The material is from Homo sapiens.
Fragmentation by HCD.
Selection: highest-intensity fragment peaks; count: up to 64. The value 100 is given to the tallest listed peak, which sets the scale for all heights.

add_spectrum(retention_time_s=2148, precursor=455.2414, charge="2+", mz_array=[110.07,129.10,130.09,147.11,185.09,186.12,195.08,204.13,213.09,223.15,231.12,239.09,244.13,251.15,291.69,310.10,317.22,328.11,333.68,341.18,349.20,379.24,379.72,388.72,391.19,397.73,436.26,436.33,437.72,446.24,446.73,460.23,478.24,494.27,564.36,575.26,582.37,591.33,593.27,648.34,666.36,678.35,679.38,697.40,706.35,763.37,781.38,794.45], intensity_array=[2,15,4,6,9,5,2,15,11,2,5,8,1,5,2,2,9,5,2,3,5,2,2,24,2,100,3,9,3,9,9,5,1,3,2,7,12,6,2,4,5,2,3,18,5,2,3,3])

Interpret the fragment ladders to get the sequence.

The precursor ion at m/z 455.2414 carries charge 2+, so its neutral mass is 908.468 Da.

y ions in order from the C-terminus, measured from water plus a proton (19.018):
y1 147.11: +128.09 = K
y2 204.13: +57.02 = G
y3 317.22: +113.09 = L/I
y5 582.37: +265.15 = a gap (could be H + K, in either order)
y6 697.40: +115.03 = D
y7 794.45: +97.05 = P
Last y ion to whole peptide (MH+): 115.03 = D

Take a proton (1.007) as the start and read the b series from the N-terminus:
b2 213.09: +212.08 = a gap (could be D + P, in either order)
b3 328.11: +115.02 = D
b5 593.27: +265.16 = a gap (could be H + K, in either order)
b6 706.35: +113.08 = L/I
b7 763.37: +57.02 = G
Gap between the last b ion and the whole peptide (MH+, less water): 128.09 = K

Reading, N- to C-terminus: DPD[265.16 Da]LGK (unresolved stretches are given as masses). L is written for L/I.

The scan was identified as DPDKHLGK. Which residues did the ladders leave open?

The gap of 265.16 is KH, calculated 265.154.
Peptide mass: 908.472 Da (calculated).

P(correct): 99%
Ions assigned:
110.07  imm. H
129.10  y1-18
130.09  y1-17
147.11  y1
185.09  a2
186.12  y2-18
195.08  b2-18
204.13  y2
213.09  b2
223.15  internal-HL-28
244.13  internal-DK
251.15  internal-HL
291.69  y5^2
310.10  b3-18
317.22  y3
328.11  b3
341.18  internal-PDK
349.20  y6^2
379.24  internal-KHL
388.72  y7-18^2
397.73  y7^2
436.26  y4-18
446.24  p-18^2
446.73  p-17^2
478.24  internal-PDKH
494.27  internal-DKHL
575.26  b5-18
582.37  y5
593.27  b5
648.34  internal-PDKHLG
678.35  a6
679.38  y6-18
697.40  y6
706.35  b6
763.37  b7
794.45  y7